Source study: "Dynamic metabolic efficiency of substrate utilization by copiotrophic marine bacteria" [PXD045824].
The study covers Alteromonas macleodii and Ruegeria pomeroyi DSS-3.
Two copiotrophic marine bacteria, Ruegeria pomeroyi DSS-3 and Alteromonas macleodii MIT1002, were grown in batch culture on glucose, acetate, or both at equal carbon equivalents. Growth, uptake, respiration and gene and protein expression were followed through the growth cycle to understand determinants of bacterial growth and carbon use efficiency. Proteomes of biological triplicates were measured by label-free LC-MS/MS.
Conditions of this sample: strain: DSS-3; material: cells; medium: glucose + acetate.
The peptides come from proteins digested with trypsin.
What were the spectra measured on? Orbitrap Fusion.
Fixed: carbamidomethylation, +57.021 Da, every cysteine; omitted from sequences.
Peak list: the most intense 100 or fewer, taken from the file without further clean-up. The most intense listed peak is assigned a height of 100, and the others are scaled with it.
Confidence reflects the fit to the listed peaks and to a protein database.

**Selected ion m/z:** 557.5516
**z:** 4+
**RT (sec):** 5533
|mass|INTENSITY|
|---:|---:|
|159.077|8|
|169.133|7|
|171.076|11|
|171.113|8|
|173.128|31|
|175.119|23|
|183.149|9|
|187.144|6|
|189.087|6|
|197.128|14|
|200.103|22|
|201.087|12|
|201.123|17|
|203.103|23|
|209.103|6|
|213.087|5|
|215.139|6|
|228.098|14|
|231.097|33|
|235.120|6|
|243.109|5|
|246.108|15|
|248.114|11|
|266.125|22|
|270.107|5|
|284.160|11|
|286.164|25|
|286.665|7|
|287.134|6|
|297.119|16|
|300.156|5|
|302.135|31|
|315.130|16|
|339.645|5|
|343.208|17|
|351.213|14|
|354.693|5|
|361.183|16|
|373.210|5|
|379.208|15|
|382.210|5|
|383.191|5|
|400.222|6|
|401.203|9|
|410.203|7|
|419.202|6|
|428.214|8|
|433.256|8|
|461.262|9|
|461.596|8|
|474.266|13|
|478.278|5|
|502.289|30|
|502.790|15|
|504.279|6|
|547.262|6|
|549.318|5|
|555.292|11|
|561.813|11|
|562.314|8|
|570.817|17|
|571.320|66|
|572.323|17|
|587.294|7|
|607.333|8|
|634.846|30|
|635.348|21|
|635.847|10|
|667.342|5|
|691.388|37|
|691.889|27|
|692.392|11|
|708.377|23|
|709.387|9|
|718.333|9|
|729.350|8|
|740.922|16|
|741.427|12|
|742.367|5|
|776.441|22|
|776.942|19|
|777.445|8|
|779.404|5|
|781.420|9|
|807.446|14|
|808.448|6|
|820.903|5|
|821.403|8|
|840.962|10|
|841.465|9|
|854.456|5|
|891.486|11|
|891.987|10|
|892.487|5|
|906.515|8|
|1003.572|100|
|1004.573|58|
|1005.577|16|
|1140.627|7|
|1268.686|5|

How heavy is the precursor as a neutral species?
In daltons, 2226.177, from (m/z − 1.00728) × 4.

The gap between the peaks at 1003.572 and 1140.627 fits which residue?
The separation is 137.055, consistent with histidine (H) at residue mass 137.059.

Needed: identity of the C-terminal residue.
R, that is, arginine.

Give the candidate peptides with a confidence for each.
SGTSLTEAVLGAHPVVHPLGER - confident, 99%

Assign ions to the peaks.
int GT at 159.077; int PV-CO at 169.133; int TS-H2O at 171.076; int AV at 171.113; int SL-CO at 173.128; y1 at 175.119; int LT-CO at 187.144; int TS at 189.087; int PV at 197.128; int EA at 201.087; int SL at 201.123; int TE-CO at 203.103; int AH at 209.103; int TE-H2O at 213.087; int LT at 215.139; b3-H2O at 228.098; int TE at 231.097; int HP at 235.120; b3 at 246.108; int GAH at 266.125; y5++ at 286.164; y5++ iso1 at 286.665; y2-NH3 at 287.134; int EAV at 300.156; int TEA at 302.135; b4-H2O at 315.130; y6++ at 354.693; y3 at 361.183; int LGAH at 379.208; int TEAV at 401.203; b5-H2O at 428.214; int HPVV at 433.256; y13+++ at 461.262; y13+++ iso1 at 461.596; y4 at 474.266; y9++ at 502.289; y9++ iso1 at 502.790; y10-H2O++ at 561.813; y10-H2O++ iso1 at 562.314; y10++ at 570.817; y5 at 571.320; y5 iso1 at 572.323; y12++ at 634.846; y12++ iso1 at 635.348; y12++ iso2 at 635.847; y13++ at 691.388; y13++ iso1 at 691.889; y13++ iso2 at 692.392; y6 at 708.377; y6 iso1 at 709.387; y14++ at 740.922; y14++ iso1 at 741.427; y15++ at 776.441; y15++ iso1 at 776.942; y15++ iso2 at 777.445; y7 at 807.446; y7 iso1 at 808.448; y16++ at 840.962; y16++ iso1 at 841.465; y17++ at 891.486; y17++ iso1 at 891.987; y17++ iso2 at 892.487; y8 at 906.515; y9 at 1003.572; y9 iso1 at 1004.573; y9 iso2 at 1005.577; y10 at 1140.627; y12 at 1268.686

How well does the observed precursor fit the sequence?
Theoretical m/z = 557.5512, thus error = +0.7 ppm.

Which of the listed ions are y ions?
y1, y3, y4, y5, y6, y7, y8, y9, y10, y12, y13, y14, y15, y16 and y17.

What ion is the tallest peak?
mz=1003.572; ion=y9; description=the last 9 residues (PVVHPLGER), charge 1+

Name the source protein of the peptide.
TPR/sulfotransferase domain protein (SPO2903, Q5LPE5, Ruegeria pomeroyi), residues 352 to 373.